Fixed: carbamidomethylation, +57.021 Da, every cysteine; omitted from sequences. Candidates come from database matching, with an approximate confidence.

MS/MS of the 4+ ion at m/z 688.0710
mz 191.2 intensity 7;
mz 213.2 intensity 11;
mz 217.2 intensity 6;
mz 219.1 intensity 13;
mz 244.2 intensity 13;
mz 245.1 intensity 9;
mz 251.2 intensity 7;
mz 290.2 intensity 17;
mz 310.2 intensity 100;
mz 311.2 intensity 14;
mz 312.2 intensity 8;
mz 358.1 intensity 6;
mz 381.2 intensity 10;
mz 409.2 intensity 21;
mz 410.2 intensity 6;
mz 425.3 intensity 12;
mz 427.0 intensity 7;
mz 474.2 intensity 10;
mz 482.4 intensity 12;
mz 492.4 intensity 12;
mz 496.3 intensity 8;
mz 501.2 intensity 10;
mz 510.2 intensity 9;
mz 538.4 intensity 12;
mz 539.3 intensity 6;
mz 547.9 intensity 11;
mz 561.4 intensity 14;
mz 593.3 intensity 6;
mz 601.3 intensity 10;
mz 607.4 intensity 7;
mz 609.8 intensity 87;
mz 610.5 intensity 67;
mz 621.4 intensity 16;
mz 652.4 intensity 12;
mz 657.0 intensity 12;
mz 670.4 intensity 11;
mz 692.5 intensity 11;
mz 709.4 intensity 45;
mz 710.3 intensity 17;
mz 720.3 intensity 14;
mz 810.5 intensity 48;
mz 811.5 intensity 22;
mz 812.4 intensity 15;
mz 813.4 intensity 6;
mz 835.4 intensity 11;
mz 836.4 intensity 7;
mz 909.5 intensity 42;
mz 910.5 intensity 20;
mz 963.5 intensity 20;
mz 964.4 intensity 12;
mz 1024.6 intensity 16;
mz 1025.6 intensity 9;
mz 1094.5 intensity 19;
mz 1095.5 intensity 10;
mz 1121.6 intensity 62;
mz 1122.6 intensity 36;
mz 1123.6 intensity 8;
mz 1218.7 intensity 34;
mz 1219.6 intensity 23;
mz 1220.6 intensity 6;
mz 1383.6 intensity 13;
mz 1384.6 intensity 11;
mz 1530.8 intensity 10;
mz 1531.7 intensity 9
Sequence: FSKEEVDQMFAAFPPDVTGNLDYK as its M+1 isotope
Match probability: 50%
Not ruled out: FSKEEVDQ(deam)MFAAFPPDVTGNLDYK, probability 15%; FSKEEVDQMFAAFPPDVTGN(deam)LDYK, probability 5%
Measured neutral mass: 2748.255 Da (M+1 peak)
Peak assignments (best match): 213.2 = y3²⁺, 217.2 = b2-H2O, 310.2 = y2, 425.3 = y3, 474.2 = b4-H2O, 482.4 = b8²⁺, 492.4 = b4, 538.4 = y4, 547.9 = b9²⁺, 561.4 = y10²⁺, 593.3 = a5, 609.8 = y11²⁺, 621.4 = b5 or b10²⁺, 652.4 = y5, 657.0 = b11²⁺, 692.5 = b12²⁺, 709.4 = y6, 710.3 = y6+i, 720.3 = b6, 810.5 = y7, 811.5 = y7+i, 835.4 = b7, 836.4 = b7+i, 909.5 = y8, 910.5 = y8+i, 963.5 = b8, 964.4 = b8+i, 1024.6 = y9, 1025.6 = y9+i, 1094.5 = b9, 1095.5 = b9+i, 1121.6 = y10, 1122.6 = y10+i, 1218.7 = y11, 1219.6 = y11+i, 1383.6 = b12, 1384.6 = b12+i, 1530.8 = b13, 1531.7 = b13+i

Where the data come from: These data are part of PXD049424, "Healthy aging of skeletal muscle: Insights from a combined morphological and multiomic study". Species sampled: Homo sapiens. Sample conditions: material: skeletal muscle biopsy; clinical group: healthy (no neuromuscular disorder); extract: whole tissue protein lysate, tryptic digest. Digested with trypsin. The spectra come from Orbitrap Fusion Lumos, and fragmentation was by HCD. Fragment tolerance: 0.5 m/z.